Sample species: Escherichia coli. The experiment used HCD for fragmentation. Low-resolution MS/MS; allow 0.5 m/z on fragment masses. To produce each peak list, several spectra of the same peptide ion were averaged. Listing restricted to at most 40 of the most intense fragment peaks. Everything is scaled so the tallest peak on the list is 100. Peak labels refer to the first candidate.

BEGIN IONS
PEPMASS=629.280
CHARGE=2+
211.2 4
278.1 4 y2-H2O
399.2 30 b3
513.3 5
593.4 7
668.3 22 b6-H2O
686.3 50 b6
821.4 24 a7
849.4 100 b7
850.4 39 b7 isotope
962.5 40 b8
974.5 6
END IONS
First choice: NHFASEYIYN (0.90)
Calculated monoisotopic mass: 1256.5462 Da
Share of listed intensity explained: 93%